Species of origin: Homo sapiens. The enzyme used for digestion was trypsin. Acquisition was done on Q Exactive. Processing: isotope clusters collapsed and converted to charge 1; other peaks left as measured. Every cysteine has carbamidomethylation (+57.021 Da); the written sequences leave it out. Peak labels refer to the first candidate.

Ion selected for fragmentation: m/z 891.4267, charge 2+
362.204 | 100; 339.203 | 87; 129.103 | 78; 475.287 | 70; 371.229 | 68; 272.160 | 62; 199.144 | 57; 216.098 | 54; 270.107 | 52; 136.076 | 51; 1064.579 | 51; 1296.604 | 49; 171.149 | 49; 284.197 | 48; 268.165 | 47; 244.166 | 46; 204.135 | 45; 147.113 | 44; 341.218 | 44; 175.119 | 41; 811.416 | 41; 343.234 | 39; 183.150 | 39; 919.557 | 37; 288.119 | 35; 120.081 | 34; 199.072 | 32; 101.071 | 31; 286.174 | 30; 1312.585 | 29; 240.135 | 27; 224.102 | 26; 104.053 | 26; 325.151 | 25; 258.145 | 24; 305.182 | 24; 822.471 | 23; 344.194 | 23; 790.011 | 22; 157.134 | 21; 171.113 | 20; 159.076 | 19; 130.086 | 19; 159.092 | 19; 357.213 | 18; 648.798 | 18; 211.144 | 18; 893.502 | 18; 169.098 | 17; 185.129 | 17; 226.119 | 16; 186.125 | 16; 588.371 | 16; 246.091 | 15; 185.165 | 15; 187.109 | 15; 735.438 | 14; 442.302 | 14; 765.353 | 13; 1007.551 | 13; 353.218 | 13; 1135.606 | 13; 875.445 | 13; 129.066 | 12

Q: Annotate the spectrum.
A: 147.11 is y1+, 204.14 is y2+, 305.18 is y3+, 362.20 is y4+, 475.29 is y5+, 588.37 is y6+, 735.44 is y7+, 822.47 is y8+, 893.50 is y9+, 1007.55 is y10+, 1064.58 is y11+, 1135.61 is y12+, 288.12 is b3+, 129.10 is y1-H2O+, 130.09 is y1-NH3+, 186.13 is y2-H2O+, 187.11 is y2-NH3+, 344.19 is y4-H2O+, 199.07 is b2-H2O+, 270.11 is b3-H2O+, 216.10 is GTG internal, 272.16 is LGT internal, 284.20 is ILG internal, 104.05 is imm. M, 120.08 is imm. F

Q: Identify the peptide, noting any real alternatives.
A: ESAMNNAGNASFILGTGK
Confidence: 0.99
Alternatives: none in contention

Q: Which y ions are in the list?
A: y1, y2, y3, y4, y5, y6, y7, y8, y9, y10, y11 and y12.

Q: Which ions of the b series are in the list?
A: b3.

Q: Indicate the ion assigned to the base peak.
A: mz=362.204; ion=y4+; description=the last 4 residues (GTGK), charge 1+

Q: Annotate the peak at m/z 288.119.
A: The ion at m/z 288.119 is b3+, corresponding to the first 3 residues (ESA), charge 1+.